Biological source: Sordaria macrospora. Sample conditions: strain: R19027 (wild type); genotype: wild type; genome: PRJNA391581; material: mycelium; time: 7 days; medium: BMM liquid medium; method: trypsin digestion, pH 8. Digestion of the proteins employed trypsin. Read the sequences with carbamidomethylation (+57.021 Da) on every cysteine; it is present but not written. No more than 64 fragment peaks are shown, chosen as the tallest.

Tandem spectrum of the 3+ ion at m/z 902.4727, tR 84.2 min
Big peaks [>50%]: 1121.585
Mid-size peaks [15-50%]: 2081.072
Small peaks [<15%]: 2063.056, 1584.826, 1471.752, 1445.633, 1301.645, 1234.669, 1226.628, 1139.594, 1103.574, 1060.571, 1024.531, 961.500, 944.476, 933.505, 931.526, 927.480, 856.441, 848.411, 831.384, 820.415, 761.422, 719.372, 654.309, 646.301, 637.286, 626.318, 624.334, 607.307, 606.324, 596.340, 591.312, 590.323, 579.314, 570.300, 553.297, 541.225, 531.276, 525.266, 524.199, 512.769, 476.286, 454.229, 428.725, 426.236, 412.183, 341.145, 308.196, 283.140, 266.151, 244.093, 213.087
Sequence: VAPDQLPPLPANEELPPAPIDSSID[Dehydrated]K - very low / VAPDQLPPLPANEELPPAPIDSS[Dehydrated]IDK - very low
The site of the modification is ambiguous.
Neutral mass: 2704.396 Da
Peak identities (best match):
531.276,y5
646.301,y6
856.441,y8
428.725,y8++
927.480,y9
1024.531,y10
512.769,y10++
1121.585,y11
1234.669,y12
624.334,b6
931.526,b9
1471.752,b14
1584.826,b15
426.236,y4-H2O
1103.574,y11-H2O
606.324,b6-H2O
607.307,b6-NH3
596.340,a6
213.087,int. PD
244.093,int. DQ
266.151,int. PPA
283.140,int. PAN
308.196,int. LPP
341.145,int. PDQ
412.183,int. APDQ
454.229,int. PDQL
476.286,int. PPLPA
541.225,int. PANEE
591.312,int. PPAPID
654.309,int. PANEEL